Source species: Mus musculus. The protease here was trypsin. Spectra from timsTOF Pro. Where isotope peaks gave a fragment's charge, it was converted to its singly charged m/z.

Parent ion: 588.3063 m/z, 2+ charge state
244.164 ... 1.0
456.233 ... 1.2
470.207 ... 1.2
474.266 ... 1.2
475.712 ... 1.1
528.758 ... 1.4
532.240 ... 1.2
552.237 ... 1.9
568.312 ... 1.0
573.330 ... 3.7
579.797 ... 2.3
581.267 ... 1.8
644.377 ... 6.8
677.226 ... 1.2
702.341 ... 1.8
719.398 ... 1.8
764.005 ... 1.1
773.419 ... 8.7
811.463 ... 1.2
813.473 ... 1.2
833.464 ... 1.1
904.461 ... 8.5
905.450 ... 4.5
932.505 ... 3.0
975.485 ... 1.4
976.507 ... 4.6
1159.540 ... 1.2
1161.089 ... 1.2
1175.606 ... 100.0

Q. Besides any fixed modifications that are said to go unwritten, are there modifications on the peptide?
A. Yes, the peptide bears lactylation on K1.

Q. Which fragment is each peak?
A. 1175.606 -> precursor; 773.419 -> y8; 904.461 -> y9; 644.377 -> y7; 573.330 -> y6; 579.797 -> precursor-NH3^2; 702.341 -> b6; 975.485 -> y10; 474.266 -> y5; 532.240 -> b4; 244.164 -> a2

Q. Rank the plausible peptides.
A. {"K[Lactyl]AMEAVAAQGK": "probable, 90%"}

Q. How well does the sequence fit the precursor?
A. Taking 588.3081 as the calculated m/z, the error equals -3.0 ppm.

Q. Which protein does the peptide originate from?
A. Phosphoglycerate mutase 2 (Pgam2, O70250), residues 241 to 251; the same sequence is also encoded elsewhere (other genes: 1).

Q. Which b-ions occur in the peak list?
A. b4 and b6.